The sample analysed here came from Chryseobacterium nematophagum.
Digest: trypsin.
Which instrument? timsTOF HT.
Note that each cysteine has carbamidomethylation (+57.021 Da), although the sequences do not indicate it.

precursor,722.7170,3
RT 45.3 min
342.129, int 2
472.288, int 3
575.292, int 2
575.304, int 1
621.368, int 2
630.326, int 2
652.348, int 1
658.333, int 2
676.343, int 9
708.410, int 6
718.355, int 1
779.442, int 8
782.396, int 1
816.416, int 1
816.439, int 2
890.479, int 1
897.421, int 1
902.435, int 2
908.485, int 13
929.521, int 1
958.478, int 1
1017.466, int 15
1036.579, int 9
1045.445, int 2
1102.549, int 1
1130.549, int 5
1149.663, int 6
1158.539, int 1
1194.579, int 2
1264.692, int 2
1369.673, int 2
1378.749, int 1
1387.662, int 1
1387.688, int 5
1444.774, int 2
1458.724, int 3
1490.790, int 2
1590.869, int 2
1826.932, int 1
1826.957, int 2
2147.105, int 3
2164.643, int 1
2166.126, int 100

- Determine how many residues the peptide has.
  Length: 19 residues.

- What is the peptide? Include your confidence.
  1. GRDFVTPEDIKEASYAVLR | secure, 99%

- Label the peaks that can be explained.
  342.129 int PED, 575.292 b5, 621.368 y5, 658.333 b6-H2O, 676.343 b6, 708.410 y6, 779.442 y7, 890.479 y8-H2O, 902.435 b8, 908.485 y8, 1017.466 b9, 1036.579 y9, 1102.549 a10, 1130.549 b10, 1149.663 y10, 1264.692 y11, 1369.673 b12-H2O, 1387.688 b12, 1458.724 b13, 1490.790 y13, 2166.126 parent

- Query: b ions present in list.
  b5, b6, b8, b9, b10, b12 and b13.